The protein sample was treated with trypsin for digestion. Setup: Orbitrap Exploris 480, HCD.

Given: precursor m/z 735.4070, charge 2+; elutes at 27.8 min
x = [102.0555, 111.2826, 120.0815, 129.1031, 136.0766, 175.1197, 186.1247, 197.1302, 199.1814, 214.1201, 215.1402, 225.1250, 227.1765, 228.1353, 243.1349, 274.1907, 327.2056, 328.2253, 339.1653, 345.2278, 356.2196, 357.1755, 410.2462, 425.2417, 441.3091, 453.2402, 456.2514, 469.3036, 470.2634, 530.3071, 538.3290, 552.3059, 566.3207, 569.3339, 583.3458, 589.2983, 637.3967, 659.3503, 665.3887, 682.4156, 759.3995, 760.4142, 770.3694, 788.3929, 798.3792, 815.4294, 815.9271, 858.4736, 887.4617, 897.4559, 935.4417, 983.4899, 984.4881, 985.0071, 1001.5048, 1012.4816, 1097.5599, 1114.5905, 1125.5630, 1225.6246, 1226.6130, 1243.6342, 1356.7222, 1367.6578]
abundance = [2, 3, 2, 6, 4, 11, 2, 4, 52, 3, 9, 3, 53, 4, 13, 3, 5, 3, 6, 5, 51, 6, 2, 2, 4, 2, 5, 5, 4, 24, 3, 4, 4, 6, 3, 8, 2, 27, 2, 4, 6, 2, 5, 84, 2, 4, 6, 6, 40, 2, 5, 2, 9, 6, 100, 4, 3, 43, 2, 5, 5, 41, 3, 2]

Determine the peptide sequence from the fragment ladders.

The precursor ion (m/z 735.4070, charge 2+) has a neutral mass of 1468.799 Da.

Reading from the C-terminal end, the y series starts at water plus a proton (19.018):
y1 175.1197: +156.1019 = R
y2 274.1907: +99.0710 = V
y3 345.2278: +71.0371 = A
y5 530.3071: +185.0793 = a gap (could be A + N, or G + Q, in either order)
y6 659.3503: +129.0432 = E
y7 788.3929: +129.0426 = E
y8 887.4617: +99.0688 = V
y9 1001.5048: +114.0431 = N
y10 1114.5905: +113.0857 = L/I
y11 1243.6342: +129.0437 = E
y12 1356.7222: +113.0880 = L/I
MH+ minus the last y ion: 113.08 = L/I

b ladder, read from the N-terminal end, beginning with a proton (1.007):
b2 227.1765: +226.1692 = tentatively L/I + L/I
b3 356.2196: +129.0431 = E
b4 469.3036: +113.0840 = L/I
b5 583.3458: +114.0422 = N
b6 682.4156: +99.0698 = V

Putting the steps together: LLELNVEE[185.0793 Da]AVR. This is not a full sequence. Each L may be isoleucine.

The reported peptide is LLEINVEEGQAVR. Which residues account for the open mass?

185.0793 Da is GQ, whose residues add up to 185.080.
Its calculated mass is 1468.789 Da, and the precursor gives 1468.799.

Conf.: 0.99
Peak annotations: 175.1197 [y1 +R]; 274.1907 [y2 +V]; 345.2278 [y3 +A]; 530.3071 [y5 +GQ]; 659.3503 [y6 +E]; 788.3929 [y7 +E]; 887.4617 [y8 +V]; 1001.5048 [y9 +N]; 1114.5905 [y10 +I]; 1243.6342 [y11 +E]; 1356.7222 [y12 +L]; 227.1765 [b2 +LL]; 356.2196 [b3 +E]; 469.3036 [b4 +I]; 583.3458 [b5 +N]; 682.4156 [b6 +V]; 983.4899 [y9-H2O]; 984.4881 [y9-NH3]; 1097.5599 [y10-NH3]; 1225.6246 [y11-H2O]; 1226.6130 [y11-NH3]; 566.3207 [b5-NH3]; 665.3887 [b6-NH3]; 199.1814 [a2]; 328.2253 [a3]; 441.3091 [a4]; 186.1247 [int. NV-CO]; 214.1201 [int. NV]; 215.1402 [int. LE-CO]; 225.1250 [int. LE-H2O]; 228.1353 [int. IN]; 243.1349 [int. LE]; 327.2056 [int. INV]; 339.1653 [int. EIN-H2O]; 357.1755 [int. EIN]; 470.2634 [int. LEIN]; 102.0555 [imm. E]